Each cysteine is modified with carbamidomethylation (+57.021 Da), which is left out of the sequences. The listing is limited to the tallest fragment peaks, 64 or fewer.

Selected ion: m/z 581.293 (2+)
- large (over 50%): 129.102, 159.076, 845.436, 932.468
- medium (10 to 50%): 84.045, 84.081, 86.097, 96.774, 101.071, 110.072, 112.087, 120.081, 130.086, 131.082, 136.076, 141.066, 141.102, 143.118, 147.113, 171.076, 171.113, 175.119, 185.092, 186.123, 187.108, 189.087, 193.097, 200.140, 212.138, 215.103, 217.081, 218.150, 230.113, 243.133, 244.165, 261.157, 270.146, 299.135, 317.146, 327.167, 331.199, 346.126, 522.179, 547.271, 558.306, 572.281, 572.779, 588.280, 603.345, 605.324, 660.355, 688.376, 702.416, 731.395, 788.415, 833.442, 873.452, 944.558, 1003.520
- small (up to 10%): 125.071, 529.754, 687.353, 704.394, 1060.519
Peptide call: TGASGGAITDSPK
Estimated confidence: very strong, 99%
PTMs: none; Bond coverage: 11 of 12; Observed mass: 1160.571 Da; Cleavage: one end was not made by the enzyme
Fragment assignments: b2 (159.076); y10 (932.468); y1-H2O (129.102); y9 (845.436); parent-NH3²⁺ (572.779); b3 (230.113); immonium L/I (86.097); immonium K-NH3 (84.081); int TD (217.081); int TD-CO (189.087); y6 (660.355); y8 (788.415); y1 (147.113); parent-H2O²⁺ (572.281); y5 (547.271); a2 (131.082); b2-H2O (141.066); y2 (244.165); b4-H2O (299.135); int SP (185.092); y1-NH3 (130.086); y3 (331.199); y7 (731.395); b4 (317.146); y12 (1060.519)

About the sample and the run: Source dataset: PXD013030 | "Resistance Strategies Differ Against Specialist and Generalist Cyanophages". The sample: organism: Synechococcus; treatment: cyanophage infection. Proteolysis: trypsin. Instrument: Q Exactive, HCD.